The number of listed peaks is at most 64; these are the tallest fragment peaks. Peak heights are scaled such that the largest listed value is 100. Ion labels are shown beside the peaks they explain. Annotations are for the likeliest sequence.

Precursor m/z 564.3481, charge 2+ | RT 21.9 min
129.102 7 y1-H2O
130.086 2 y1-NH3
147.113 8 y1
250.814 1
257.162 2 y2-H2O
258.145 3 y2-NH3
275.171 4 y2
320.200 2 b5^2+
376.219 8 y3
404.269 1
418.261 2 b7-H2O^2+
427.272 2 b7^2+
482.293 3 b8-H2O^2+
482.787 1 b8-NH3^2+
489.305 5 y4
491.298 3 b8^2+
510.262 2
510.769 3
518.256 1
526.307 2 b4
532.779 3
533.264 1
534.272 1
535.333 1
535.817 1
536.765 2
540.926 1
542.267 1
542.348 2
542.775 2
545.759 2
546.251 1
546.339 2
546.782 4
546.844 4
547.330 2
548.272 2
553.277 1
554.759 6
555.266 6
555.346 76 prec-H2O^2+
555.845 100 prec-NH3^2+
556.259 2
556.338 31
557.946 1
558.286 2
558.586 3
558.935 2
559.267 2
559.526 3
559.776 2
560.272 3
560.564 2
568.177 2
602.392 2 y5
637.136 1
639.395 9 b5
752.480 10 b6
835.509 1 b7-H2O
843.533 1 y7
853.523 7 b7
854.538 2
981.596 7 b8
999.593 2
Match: QRQLILTQK
Confidence: 99%
Modifications: none | Molecular formula: C49H90N16O14 | Calculated monoisotopic mass: 1126.6822 Da | Share of listed intensity explained: 70% | Cleavages seen: 6 of 8 | Precursor neutral mass: 1126.682 Da

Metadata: Recorded for this sample: run type: standard. Ions fragmented via HCD. The sample consists of synthetic peptides.